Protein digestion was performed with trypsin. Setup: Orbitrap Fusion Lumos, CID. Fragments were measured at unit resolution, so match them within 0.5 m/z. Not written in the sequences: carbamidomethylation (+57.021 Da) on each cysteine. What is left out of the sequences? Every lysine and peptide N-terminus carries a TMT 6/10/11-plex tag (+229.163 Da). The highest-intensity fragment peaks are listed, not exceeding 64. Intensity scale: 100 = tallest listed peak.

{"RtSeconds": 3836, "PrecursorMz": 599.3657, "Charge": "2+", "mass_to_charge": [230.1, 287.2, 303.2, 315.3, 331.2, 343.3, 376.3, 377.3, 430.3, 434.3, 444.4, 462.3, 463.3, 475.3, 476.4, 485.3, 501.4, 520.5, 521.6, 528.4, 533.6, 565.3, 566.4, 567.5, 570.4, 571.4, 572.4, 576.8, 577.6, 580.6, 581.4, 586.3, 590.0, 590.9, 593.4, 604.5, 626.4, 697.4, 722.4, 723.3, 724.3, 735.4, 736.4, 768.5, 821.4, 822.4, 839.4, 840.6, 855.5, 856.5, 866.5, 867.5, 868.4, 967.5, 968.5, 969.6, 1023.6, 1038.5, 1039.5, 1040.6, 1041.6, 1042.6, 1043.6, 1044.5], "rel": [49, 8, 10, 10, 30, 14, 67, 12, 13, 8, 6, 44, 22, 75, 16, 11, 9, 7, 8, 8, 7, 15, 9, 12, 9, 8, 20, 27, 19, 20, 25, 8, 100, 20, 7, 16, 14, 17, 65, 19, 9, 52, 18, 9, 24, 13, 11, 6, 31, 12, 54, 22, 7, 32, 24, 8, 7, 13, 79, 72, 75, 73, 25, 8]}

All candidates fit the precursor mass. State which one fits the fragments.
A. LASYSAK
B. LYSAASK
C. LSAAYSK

Option C, LSAAYSK.

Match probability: 0.99
Peak identities: 315.3 = a1 | 343.3 = b1 | 376.3 = y1 | 377.3 = y1 M+1 | 430.3 = b2 | 463.3 = y2 | 501.4 = b3 | 572.4 = b4 | 626.4 = y3 | 697.4 = y4 | 735.4 = b5 | 736.4 = b5 M+1 | 768.5 = y5 | 855.5 = y6 | 856.5 = y6 M+1